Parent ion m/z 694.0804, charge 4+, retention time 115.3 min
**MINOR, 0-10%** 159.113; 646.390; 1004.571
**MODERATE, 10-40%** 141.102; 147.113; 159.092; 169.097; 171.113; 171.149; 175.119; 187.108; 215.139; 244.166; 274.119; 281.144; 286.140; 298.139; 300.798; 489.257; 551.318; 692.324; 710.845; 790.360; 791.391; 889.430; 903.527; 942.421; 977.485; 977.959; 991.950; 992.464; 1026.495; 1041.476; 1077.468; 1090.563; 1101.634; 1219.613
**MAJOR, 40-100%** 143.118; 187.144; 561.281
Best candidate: D[-18.0106]GFNPAHVEAGLYGSHIHVWDWQR (0.30) / something unlisted (0.70)
Measured neutral mass: 2772.292 Da
Fragment assignments:
| m/z | ion |
|---|---|
| 561.281 | y8-H2O++ |
| 274.119 | a3 |
| 1026.495 | y7 |
| 992.464 | b19++ |
| 489.257 | y3 |
| 977.485 | y16++ |
| 1077.468 | b11 |
| 175.119 | y1 |
| 790.360 | y5 |
| 889.430 | y6 |
| 159.092 | Imm-W |
| 710.845 | y11++ |

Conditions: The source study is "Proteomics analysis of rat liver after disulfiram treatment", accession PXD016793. Species of origin: Rattus norvegicus. Cleaved with trypsin. The instrument in this experiment was Q Exactive; ions were fragmented by HCD.